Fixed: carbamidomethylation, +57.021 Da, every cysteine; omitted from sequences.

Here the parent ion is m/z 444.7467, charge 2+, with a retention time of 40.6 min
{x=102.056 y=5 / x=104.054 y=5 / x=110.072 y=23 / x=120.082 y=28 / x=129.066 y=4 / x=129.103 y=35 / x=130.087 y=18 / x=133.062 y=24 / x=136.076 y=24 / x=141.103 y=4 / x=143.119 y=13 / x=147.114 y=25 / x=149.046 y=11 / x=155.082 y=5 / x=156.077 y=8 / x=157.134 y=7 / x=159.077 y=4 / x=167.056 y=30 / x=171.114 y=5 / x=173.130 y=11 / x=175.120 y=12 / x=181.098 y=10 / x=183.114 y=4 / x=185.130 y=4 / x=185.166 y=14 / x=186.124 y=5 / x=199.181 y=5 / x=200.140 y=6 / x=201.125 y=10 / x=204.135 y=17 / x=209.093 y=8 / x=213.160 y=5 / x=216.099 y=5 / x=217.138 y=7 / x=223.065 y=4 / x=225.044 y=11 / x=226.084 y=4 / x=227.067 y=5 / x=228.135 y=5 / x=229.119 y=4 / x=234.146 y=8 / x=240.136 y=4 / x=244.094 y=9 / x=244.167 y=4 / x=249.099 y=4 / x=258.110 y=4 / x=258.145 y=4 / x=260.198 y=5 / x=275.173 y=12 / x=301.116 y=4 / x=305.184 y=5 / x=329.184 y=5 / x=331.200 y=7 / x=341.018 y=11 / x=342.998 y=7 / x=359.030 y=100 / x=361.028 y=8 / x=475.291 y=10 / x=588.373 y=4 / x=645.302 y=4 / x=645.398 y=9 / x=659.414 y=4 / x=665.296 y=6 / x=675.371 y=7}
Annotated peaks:
* 129.103 = y(1)-H2O+
* 130.087 = y(1)-NH3+
* 147.114 = y(1)+
* 186.124 = y(2)-H2O+
* 204.135 = y(2)+
* 216.099 = a(2)+
* 226.084 = b(2)-H2O+
* 227.067 = b(2)-NH3+
* 244.094 = b(2)+
* 258.145 = y(3)-NH3+
* 275.173 = y(3)+
* 301.116 = b(3)+
* 475.291 = y(5)+
* 588.373 = y(6)+
* 645.398 = y(7)+
Proposed peptide: DQGISLAGK, 99%
Modifications: none | Formula: C37H65N11O14 | Calculated mass: 887.4712 Da | Bond coverage: 6 of 8 | Protein: Ssh1p (SSH1, A0A1D8PDL0) | Position in protein: 414-422 | Taxon: Candida albicans

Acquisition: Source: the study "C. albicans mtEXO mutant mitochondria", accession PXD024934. This sample is of Candida albicans origin. Conditions of this sample: material: isolated mitochondria; extract: FASP trypsin digest. The digest was prepared with trypsin. Fragmentation by HCD; spectra measured on LTQ Orbitrap Elite.